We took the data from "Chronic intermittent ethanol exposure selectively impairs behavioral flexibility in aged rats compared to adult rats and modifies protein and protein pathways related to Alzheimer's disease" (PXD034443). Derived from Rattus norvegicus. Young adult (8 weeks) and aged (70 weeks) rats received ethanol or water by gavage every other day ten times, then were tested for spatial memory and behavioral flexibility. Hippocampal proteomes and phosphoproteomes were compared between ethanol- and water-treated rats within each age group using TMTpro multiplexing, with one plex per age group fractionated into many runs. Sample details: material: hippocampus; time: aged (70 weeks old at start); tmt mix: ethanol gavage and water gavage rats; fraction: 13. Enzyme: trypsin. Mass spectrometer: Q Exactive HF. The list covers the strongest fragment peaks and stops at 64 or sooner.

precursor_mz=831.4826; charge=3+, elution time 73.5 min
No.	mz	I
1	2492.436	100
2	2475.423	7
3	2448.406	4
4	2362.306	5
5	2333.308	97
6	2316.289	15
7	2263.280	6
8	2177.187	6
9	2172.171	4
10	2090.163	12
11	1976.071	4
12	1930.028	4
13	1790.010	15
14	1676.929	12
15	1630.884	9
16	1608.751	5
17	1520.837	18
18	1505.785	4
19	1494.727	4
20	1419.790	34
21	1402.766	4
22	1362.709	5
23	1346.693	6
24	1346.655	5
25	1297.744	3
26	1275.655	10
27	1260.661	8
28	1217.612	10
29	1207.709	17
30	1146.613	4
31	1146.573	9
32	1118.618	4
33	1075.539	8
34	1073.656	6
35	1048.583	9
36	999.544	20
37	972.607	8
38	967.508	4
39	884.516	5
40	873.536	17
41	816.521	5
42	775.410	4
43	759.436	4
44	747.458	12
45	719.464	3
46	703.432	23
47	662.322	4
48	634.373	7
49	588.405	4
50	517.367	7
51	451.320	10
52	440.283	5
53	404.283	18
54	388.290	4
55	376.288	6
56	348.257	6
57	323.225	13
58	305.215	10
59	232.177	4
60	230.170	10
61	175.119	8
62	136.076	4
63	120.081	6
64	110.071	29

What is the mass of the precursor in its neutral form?
2491.426 Da, from (m/z − 1.00728) × 3.

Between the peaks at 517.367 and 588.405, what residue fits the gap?
Observed 71.038, residue mass 71.037, matched to alanine (A).

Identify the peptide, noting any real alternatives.
(+304.21)-VLADLGVTPDK(+304.21)ITNSGQR
Conf.: 99%

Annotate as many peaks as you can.
2492.436 p; 1419.790 y10; 703.432 b4; 1520.837 y11; 404.283 b1; 1207.709 y8; 873.536 b6; 1790.010 y14; 1676.929 y13; 305.215 tag ion; 175.119 y1; 972.607 b7; 517.367 b2; 1073.656 b8; 376.288 a1; 816.521 b5; 662.322 y6; 588.405 b3; 1402.766 y10-NH3; 1976.071 y16; 775.410 y7

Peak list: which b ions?
b1, b2, b3, b4, b5, b6, b7 and b8.

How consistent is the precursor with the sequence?
Calculated m/z: 831.4825; error: +0.2 ppm.